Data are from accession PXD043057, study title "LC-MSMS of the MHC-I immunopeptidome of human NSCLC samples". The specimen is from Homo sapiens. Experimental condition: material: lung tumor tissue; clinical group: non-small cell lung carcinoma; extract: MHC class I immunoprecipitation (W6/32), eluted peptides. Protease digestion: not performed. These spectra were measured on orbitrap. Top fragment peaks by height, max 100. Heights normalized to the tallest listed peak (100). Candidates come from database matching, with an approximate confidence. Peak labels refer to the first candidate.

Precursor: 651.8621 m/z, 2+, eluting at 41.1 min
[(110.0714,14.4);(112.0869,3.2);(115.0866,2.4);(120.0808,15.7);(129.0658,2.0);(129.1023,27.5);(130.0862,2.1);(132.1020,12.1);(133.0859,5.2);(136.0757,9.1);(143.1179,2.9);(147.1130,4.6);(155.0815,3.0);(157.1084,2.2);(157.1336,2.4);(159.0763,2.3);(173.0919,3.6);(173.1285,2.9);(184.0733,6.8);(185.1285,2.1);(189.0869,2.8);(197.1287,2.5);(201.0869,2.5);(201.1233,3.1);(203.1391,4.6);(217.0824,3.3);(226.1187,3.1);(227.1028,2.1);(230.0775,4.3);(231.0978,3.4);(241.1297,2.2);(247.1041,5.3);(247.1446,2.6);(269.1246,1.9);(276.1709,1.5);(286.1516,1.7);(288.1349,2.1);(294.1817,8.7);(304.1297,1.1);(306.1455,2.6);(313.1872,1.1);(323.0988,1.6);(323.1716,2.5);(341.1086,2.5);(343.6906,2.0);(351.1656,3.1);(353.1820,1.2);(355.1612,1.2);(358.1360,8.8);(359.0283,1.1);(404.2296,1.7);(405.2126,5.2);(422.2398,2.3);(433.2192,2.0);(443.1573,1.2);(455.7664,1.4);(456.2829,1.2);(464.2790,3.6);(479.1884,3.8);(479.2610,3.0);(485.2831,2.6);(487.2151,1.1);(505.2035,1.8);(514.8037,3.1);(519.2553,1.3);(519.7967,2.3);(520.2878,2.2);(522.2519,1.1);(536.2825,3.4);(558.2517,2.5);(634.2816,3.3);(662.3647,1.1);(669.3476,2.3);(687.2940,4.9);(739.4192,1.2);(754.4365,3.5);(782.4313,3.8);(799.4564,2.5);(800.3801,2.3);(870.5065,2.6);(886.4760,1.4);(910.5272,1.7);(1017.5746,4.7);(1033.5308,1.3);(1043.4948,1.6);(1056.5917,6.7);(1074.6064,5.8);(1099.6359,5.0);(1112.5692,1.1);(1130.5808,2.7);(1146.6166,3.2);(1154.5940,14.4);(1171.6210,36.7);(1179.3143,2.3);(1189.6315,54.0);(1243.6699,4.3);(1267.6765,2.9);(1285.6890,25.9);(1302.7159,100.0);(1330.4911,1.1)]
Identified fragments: 132.10 (y1+ +L), 870.51 (y7+), 1017.57 (y8+ +F), 1146.62 (y9+ +E), 286.15 (b2+ +RE), 433.22 (b3+ +F), 343.69 (b5++ +PR), 799.46 (b6+ +L), 464.28 (b7++ +K), 1056.59 (b8+ +E), 1171.62 (b9+ +D), 269.12 (b2-NH3+), 669.35 (b5-NH3+), 782.43 (b6-NH3+), 910.53 (b7-NH3+), 455.77 (b7-NH3++), 519.80 (b8-H2O++), 520.29 (b8-NH3++), 1154.59 (b9-NH3+), 1302.72 (p+), 112.09 (imm. R-NH3), 120.08 (imm. F)
Candidates, best first:
1. REFPRLKEDL 99%
Modifications: none | Molecular formula: C58H95N17O17 | Monoisotopic mass: 1301.7092 Da | Precursor error: +0.4 ppm | Matched intensity: 40% | Cleavages seen: 8 of 9 | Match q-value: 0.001 | Species: Homo sapiens